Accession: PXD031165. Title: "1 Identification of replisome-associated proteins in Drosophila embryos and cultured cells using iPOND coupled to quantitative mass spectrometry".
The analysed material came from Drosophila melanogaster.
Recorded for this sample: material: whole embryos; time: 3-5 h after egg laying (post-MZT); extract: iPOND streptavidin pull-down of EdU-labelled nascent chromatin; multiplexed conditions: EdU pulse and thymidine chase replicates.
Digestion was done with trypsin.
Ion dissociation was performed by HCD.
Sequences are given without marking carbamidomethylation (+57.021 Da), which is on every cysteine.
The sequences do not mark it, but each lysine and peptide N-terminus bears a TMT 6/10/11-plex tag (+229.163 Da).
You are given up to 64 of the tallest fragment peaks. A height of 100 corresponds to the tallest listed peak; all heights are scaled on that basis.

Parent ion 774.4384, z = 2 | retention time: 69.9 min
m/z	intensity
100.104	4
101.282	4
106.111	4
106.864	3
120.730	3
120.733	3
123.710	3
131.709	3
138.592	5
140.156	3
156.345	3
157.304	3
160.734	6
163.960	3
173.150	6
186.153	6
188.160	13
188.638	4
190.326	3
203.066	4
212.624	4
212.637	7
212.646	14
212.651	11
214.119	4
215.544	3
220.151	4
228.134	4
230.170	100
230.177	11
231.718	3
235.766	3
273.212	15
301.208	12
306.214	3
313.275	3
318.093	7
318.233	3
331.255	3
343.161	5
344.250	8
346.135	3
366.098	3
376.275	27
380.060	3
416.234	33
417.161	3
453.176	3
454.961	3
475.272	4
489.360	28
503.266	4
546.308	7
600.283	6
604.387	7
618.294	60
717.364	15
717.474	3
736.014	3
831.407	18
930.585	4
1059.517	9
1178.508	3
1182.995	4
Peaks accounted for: y1 +K (376.275), y2 +L (489.360), y3 +D (604.387), y4 +I (717.474), y6 +VN (930.585), b1 +A (301.208), b2 +D (416.234), b3 +S (503.266), b4 +D (618.294), b5 +V (717.364), b6 +N (831.407), b8 +ID (1059.517), b4-18 (600.283), a1 (273.212), a3 (475.272), internal DS (203.066), internal VN (214.119), internal NI (228.134), internal DSD (318.093), internal NID (343.161), internal DSDV (417.161), cleaved tag (230.170)
Proposed sequence: ADSDVNIDLK
Reliability: 0.99
PTMs: only the fixed ones
Calculated monoisotopic mass: 1546.8608 Da
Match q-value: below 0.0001
From protein: Voltage-dependent anion-selective channel (porin, Q94920)
Residues: 124-133
Species: Drosophila melanogaster
Stretches of unproven order: none